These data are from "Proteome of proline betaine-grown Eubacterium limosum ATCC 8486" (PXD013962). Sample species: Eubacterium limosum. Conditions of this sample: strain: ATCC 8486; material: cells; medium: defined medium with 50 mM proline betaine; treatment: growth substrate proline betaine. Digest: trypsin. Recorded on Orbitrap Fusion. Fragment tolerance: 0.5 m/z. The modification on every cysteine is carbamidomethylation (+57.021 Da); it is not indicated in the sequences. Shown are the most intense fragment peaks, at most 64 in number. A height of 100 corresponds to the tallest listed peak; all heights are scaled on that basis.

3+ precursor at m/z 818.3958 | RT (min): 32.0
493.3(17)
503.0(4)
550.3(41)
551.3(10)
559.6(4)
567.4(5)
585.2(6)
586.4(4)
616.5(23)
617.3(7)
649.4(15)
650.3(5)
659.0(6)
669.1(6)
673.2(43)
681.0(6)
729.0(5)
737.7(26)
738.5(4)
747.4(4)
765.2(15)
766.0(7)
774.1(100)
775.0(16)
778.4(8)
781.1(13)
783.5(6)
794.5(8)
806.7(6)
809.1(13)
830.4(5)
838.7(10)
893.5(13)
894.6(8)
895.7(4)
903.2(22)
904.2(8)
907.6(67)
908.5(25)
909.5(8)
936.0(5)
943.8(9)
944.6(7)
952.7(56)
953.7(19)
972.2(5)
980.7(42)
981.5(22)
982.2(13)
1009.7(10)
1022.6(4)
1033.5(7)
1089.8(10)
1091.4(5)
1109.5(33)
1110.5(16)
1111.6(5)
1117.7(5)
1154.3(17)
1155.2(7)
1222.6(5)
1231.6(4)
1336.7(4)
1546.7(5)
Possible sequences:
1) MSLHDPIIPLNIESDEVGGCEK, probability 99%
PTMs: only the fixed ones | Calculated monoisotopic mass: 2452.1614 Da | Matched intensity: 75% | Cleavages seen: 15 of 21 | Observed mass: 2452.166 Da | Order not shown by the fragments: M1-I7
Peaks accounted for:
493.3 y4
550.3 y5
649.4 y6
778.4 y7
893.5 y8
1109.5 y10
1222.6 y11
1336.7 y12
669.1 y12 2+
1546.7 y14
774.1 y14 2+
830.4 y15 2+
794.5 b7
907.6 b8
503.0 b9 2+
1117.7 b10
1231.6 b11
616.5 b11 2+
673.2 b12 2+
737.7 b13 2+
781.1 b14 2+
838.7 b15 2+
903.2 b16 2+
952.7 b17 2+
1009.7 b19 2+
1089.8 b20 2+
1154.3 b21 2+
943.8 b17-H2O 2+
980.7 y9 or b18 2+
551.3 y5 13C
650.3 y6 13C
894.6 y8 13C
908.5 b8 13C
1110.5 y10 13C